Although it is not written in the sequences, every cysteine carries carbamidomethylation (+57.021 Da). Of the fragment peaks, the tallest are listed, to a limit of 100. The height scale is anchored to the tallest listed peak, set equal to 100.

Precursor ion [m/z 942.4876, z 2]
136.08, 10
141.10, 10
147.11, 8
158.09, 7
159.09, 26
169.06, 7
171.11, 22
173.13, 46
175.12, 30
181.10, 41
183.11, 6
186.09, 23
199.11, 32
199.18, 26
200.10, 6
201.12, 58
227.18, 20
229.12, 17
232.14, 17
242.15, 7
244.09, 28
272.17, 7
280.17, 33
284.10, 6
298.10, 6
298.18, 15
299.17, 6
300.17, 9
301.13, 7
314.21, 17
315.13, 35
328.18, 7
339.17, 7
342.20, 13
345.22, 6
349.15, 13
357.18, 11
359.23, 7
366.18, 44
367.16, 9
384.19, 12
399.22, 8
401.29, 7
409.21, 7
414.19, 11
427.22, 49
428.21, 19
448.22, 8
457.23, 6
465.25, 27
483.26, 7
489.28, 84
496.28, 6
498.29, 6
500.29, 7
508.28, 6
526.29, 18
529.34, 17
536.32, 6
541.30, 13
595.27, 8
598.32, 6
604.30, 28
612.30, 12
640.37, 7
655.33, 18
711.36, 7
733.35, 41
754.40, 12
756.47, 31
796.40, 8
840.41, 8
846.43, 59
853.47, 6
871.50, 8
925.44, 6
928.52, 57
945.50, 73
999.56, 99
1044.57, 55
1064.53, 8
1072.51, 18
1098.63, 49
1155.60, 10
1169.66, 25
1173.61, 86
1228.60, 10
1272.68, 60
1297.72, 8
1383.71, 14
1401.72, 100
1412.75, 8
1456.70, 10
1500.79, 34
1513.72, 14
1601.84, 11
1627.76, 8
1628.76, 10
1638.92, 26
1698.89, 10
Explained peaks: none made
Best match: unknown
Neutral mass: 1882.961 Da

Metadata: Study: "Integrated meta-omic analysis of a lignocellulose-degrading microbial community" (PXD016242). Experimental condition: organism: SEM1b microbial consortium (Ruminiclostridium thermocellum, Coprothermobacter proteolyticus, Methanothermobacter thermautotrophicus and others); material: cells from culture; medium: spruce cellulose medium; time: 18 h. The digestion used trypsin. The peptide ions were fragmented by HCD; the mass spectrometer was Q Exactive.